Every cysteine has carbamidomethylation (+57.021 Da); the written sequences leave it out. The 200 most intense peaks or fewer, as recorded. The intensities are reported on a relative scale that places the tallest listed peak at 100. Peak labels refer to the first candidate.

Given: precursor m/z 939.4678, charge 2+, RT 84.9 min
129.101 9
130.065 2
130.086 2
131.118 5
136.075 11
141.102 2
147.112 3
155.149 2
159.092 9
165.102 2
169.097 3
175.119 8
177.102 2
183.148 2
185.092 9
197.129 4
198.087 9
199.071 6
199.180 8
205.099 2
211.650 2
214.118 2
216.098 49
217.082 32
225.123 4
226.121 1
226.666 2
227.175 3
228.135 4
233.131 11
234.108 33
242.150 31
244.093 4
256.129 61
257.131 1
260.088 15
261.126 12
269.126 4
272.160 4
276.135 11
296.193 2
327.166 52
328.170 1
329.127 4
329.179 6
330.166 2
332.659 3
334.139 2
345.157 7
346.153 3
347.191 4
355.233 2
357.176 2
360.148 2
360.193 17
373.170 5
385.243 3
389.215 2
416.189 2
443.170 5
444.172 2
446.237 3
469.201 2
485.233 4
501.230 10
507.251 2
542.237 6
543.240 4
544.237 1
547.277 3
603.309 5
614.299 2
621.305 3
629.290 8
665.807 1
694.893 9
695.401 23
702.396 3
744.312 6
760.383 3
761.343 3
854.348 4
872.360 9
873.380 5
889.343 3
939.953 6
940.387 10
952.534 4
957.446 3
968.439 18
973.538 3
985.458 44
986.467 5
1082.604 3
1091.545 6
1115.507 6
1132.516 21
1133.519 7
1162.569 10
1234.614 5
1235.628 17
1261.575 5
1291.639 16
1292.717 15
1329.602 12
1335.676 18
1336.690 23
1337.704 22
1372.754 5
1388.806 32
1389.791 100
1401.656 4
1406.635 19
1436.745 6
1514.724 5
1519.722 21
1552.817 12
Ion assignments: y2 (234.108) | y3 (347.191) | b3 (260.088) | b4 (373.170) | b5 (501.230) | b6 (629.290) | b7 (744.312) | b8 (872.360) | b9 (985.458) | b10 (1132.516) | y2-18 (216.098) | y2-17 (217.082) | y3-18 (329.179) | y3-17 (330.166) | b8-18 (854.348) | b9-17 (968.439) | b10-17 (1115.507) | b12-18 (1329.602) | b14-17 (1514.724) | int. SAL (272.160) | int. LLQ (355.233) | int. DLQ (357.176) | int. SALL (385.243) | int. QIF (389.215) | int. DLQQ (485.233) | b9 isotope (986.467) | b10 isotope (1133.519)
Candidate peptides: {"SGDLQQDQIFQSALLQS": "firm, 99%"}
Cleavages seen: 10 of 16
Organism: Sordaria macrospora

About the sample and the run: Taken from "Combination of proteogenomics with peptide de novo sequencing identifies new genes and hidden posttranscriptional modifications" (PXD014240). The sample was taken from Sordaria macrospora. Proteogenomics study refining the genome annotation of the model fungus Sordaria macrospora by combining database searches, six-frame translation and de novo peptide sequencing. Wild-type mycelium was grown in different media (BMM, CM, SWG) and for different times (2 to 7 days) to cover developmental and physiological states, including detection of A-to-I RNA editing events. The sample: strain: R19027 (wild type); genotype: wild type; genome: PRJNA391581; material: mycelium; time: 7 days; medium: BMM liquid medium; method: trypsin digestion, pH 8. Protein cleavage by trypsin.